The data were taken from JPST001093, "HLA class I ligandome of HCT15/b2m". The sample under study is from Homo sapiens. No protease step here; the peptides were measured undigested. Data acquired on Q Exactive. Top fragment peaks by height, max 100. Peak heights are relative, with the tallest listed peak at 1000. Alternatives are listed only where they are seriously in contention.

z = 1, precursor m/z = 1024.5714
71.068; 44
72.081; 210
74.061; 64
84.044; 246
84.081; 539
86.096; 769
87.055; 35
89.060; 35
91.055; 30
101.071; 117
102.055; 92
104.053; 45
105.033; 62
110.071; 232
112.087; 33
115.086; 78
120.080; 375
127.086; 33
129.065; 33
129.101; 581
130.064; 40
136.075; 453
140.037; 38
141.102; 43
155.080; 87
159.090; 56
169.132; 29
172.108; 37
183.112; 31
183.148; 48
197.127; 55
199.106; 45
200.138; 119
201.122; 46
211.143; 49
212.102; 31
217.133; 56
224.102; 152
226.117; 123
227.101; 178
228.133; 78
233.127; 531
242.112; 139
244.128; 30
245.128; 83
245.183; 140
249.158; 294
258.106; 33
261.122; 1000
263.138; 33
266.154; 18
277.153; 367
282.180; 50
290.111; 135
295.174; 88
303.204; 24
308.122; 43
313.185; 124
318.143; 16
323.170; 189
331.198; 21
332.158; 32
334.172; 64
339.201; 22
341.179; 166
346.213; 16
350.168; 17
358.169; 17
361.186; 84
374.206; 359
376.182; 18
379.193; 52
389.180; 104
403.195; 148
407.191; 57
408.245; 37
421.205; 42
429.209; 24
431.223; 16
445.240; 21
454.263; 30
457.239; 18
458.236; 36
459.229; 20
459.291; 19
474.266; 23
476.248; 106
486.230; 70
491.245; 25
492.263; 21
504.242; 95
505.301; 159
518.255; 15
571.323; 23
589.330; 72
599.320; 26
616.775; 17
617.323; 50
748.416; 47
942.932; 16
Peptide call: IYGSVPYLL, 0.80 or LYPGSVYLL, 0.10
The evidence is split between these peptides.
Observed mass: 1023.564 Da
Peak annotations for the first candidate:
245.183,y2
408.245,y3
505.301,y4
748.416,y7
277.153,b2
334.172,b3
421.205,b4
617.323,b6
403.195,b4-H2O
249.158,a2
589.330,a6
226.117,int(GSV-H2O)
244.128,int(GSV)
290.111,int(YGS-H2O)
308.122,int(YGS)
341.179,int(GSVP)
374.206,int(PYL)
407.191,int(YGSV)
72.081,imm. V
86.096,imm. L/I
136.075,imm. Y